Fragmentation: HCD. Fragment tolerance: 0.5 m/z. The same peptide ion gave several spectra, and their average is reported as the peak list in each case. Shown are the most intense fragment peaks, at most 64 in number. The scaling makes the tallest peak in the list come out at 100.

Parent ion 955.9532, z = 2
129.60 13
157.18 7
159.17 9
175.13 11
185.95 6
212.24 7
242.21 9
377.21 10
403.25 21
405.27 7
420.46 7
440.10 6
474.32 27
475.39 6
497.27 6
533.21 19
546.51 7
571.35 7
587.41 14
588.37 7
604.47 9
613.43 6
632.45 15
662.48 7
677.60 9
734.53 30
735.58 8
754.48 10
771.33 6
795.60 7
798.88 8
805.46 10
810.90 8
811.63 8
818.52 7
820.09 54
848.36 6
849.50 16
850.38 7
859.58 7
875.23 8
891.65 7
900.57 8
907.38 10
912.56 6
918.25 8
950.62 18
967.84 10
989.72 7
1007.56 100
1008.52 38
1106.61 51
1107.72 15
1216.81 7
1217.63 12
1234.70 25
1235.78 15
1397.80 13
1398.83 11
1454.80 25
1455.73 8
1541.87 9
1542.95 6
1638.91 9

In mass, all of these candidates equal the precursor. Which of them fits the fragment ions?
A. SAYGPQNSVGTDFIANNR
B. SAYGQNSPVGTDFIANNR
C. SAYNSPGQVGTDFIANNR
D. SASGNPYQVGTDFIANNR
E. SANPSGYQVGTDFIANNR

Answer: E

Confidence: 0.99
Peak annotations:
157.18,y1-H2O
159.17,b2
175.13,y1
403.25,y3
474.32,y4
475.39,y4 isotope
497.27,b6-NH3
587.41,y5
588.37,y5 isotope
734.53,y6
735.58,y6 isotope
805.46,b8
820.09,y15++
849.50,y7
850.38,y7 isotope
912.56,y17++
950.62,y8
1007.56,y9
1008.52,y9 isotope
1106.61,y10
1107.72,y10 isotope
1216.81,y11-H2O
1217.63,y11-NH3
1234.70,y11
1235.78,y11 isotope
1397.80,y12
1398.83,y12 isotope
1454.80,y13
1455.73,y13 isotope
1541.87,y14
1542.95,y14 isotope
1638.91,y15